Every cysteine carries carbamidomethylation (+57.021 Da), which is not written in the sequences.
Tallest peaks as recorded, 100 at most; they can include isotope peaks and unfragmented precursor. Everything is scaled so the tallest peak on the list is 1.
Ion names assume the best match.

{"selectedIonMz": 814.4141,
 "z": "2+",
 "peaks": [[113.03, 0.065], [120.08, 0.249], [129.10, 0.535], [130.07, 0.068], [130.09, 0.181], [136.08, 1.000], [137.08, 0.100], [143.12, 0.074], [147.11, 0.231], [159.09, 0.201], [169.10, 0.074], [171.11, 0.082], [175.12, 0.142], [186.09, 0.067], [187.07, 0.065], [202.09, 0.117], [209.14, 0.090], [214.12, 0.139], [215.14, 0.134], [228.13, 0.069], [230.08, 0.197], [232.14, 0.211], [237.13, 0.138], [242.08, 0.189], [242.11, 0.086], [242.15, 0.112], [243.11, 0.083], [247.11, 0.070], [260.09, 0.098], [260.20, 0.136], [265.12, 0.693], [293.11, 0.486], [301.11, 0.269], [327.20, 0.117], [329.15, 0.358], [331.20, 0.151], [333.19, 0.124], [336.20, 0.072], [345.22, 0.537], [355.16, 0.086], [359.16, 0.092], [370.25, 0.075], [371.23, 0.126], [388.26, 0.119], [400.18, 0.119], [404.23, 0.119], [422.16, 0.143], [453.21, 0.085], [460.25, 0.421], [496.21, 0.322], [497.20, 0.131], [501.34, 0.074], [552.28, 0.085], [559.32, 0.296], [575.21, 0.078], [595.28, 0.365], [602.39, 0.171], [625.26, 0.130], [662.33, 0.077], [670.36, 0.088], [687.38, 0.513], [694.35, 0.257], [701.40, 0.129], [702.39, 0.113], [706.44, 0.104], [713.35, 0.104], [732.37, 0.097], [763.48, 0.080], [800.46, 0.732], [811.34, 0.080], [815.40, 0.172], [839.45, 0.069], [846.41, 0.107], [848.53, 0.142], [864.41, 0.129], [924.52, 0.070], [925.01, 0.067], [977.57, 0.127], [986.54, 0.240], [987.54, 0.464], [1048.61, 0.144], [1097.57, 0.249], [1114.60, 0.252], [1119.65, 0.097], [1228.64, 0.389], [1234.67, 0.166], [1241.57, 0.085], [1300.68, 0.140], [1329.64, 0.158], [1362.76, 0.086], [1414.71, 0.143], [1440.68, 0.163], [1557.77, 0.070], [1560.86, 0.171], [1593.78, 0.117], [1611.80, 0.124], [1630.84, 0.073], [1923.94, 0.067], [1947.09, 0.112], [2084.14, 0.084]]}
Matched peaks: 800.46 = y7, 345.22 = y3, 687.38 = y6, 460.25 = y4, 1228.64 = y10, 329.15 = b3, 496.21 = b5-H2O, 559.32 = y5, 301.11 = int NDA, 1114.60 = y9, 1097.57 = y9-NH3, 986.54 = y8, 232.14 = y2, 159.09 = immonium W, 1414.71 = y12, 175.12 = y1, 214.12 = b2, 497.20 = b5-NH3, 625.26 = b6-NH3, 400.18 = b4, 670.36 = y6-NH3, 811.34 = b7-NH3
Peptide: VNDANQWLQVDLGR (high, 99%)
PTMs: none; Formula: C70H110N22O23; Calculated mass: 1626.8114 Da; Precursor error: +1.4 ppm; Bond coverage: 12 of 13; Source protein: F5/8 type C domain-containing protein (NEMVEDRAFT_v1g124247, A7SMY0); Residues: 47-60; Precursor neutral mass: 1626.814 Da; Stretches of unproven order: V1-N2

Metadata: Sample origin: Nematostella vectensis. Protein digestion was performed with trypsin. What were the spectra measured on? Q Exactive. Peaks come from MaxQuant's processed lists, in which most multiply charged fragments are given as 1+.